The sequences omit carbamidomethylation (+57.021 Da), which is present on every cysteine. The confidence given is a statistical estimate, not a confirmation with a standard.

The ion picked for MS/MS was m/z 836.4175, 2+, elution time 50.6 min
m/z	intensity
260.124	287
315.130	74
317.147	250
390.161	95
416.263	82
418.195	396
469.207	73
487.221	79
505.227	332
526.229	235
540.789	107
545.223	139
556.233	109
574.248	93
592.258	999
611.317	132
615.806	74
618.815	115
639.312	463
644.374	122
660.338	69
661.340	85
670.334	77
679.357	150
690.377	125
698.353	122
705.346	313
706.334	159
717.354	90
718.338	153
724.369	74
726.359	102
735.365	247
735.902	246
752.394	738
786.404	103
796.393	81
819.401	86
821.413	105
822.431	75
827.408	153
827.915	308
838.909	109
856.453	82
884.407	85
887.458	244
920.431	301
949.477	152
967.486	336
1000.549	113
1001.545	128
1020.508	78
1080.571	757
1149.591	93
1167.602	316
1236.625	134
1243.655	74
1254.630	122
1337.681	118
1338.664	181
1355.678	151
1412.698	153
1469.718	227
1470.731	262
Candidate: TTADHIISQISSTGGPS - high
Mods: none
Elemental formula: C69H114N20O28
Error: +5.6 ppm
Share of listed intensity explained: 71%
Backbone bonds with an ion: 10 of 16
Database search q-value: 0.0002
Precursor neutral mass: 1670.820 Da
Specificity: one end was not made by the enzyme
Order not fixed by the main ion series: T1-H5, S8-Q9, P16-S17
Assigned peaks: y3 = 260.12, y4 = 317.15, y5 = 418.20, y6 = 505.23, y7 = 592.26, y8 = 705.35, y10 = 920.43, b5 = 526.23, b6 = 639.31, b7 = 752.39, b9 = 967.49, b10 = 1080.57, b10(2+) = 540.79, b11 = 1167.60, b12 = 1254.63, b13 = 1355.68, b14 = 1412.70, b15 = 1469.72, b15(2+) = 735.37, y6-18 = 487.22, y7-18 = 574.25, b8-18 = 821.41, b9-18 = 949.48, b11-18 = 1149.59, b12-18 = 1236.63, b12-18(2+) = 618.82, b13-18 = 1337.68, b13-17 = 1338.66, b14-17(2+) = 698.35, b15-18(2+) = 726.36, a6 = 611.32, precursor-18(2+) = 827.41, b15 isotope = 1470.73

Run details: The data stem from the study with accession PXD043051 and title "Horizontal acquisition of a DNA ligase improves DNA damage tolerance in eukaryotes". Origin (species): Adineta vaga. Sample conditions: material: whole animal soluble protein extract. The digest was prepared with trypsin. Recorded on timsTOF Pro.